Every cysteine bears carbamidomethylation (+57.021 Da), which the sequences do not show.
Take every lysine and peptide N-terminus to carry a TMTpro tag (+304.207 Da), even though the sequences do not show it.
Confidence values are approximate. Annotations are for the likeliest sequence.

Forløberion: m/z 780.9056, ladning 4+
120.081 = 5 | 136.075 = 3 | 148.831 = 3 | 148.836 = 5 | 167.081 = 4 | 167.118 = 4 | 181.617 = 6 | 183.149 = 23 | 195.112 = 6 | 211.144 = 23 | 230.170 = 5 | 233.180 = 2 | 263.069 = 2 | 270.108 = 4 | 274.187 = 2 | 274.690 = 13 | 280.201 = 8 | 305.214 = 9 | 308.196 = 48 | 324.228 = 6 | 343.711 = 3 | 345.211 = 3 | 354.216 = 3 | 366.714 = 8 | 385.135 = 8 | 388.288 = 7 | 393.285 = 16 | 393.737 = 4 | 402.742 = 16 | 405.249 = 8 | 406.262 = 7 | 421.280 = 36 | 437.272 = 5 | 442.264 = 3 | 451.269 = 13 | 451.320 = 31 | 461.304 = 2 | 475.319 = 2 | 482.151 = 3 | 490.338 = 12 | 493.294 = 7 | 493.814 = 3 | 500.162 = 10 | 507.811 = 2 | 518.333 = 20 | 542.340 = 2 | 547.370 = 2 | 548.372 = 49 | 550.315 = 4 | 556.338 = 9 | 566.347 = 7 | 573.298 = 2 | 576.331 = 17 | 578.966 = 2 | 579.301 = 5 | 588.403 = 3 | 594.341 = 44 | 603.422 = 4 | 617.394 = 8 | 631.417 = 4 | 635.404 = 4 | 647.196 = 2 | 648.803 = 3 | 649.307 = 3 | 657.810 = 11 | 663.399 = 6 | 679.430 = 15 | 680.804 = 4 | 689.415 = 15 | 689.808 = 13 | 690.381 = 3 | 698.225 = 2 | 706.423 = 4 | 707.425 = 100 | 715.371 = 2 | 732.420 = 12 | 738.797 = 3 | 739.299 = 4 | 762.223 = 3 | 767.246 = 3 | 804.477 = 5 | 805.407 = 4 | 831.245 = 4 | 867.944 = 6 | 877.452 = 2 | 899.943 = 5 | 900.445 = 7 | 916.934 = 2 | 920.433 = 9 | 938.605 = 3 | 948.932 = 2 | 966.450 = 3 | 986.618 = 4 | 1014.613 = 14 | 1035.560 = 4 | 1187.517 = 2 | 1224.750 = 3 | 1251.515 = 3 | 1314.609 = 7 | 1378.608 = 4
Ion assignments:
internal-PP-CO 167.12
internal-LP-CO 183.15
internal-PP 195.11
internal-LP 211.14
internal-DM[Oxidation] 263.07
internal-PGD 270.11
y2^2 274.69
whole tag 305.21
internal-LPP 308.20
internal-LPL 324.23
y4-H3PO4^2 366.71
internal-PGDD 385.14
internal-PPLP 405.25
b1 406.26
internal-LPPL 421.28
y1 451.32
b2 493.29
internal-PGDDD 500.16
internal-PPLPL 518.33
y2 548.37
a3 566.35
b3-H2O 576.33
b3 594.34
y3-H3PO4 617.39
internal-PLPPLL 631.42
internal-PGDDDM[Oxidation] 647.20
a4 679.43
b4-H2O 689.42
y10-H3PO4^2 689.81
b4 707.43
y3 715.37
y4-H3PO4 732.42
y10^2 738.80
y10^2 iso1 739.30
b5 804.48
y14-H3PO4^2 899.94
y14-H3PO4^2 iso1 900.45
y14-CH4SO^2 916.93
y14^2 948.93
a7 986.62
b7 1014.61
b9 1224.75
y10-H3PO4 1378.61
Possible peptides: {"TSTLPPLPLPPLLPGDDDM[Oxidation]DS[Phospho]PK": "firm, 99%"}
PTMs: oxidation on M19 and phosphorylation on S21; Elemental formula: C124[13C]14H225N26[15N]4O46PS; Error: -2.1 ppm; Intensity explained: 70%; Backbone bonds with an ion: 11 of 22; Species: Homo sapiens; Precursor neutral mass: 3119.593 Da; Residues the ladder does not order: P6-L7, P8-L9, P10-L13, P14-D20

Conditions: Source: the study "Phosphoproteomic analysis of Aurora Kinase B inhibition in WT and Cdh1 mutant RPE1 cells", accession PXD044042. Sample species: Homo sapiens. Experimental condition: strain: RPE1; material: cells; tmt mix: wild type and Cdh1 mutant, barasertib and untreated. Protein cleavage by trypsin. MS instrument: Orbitrap Eclipse | fragmentation: HCD.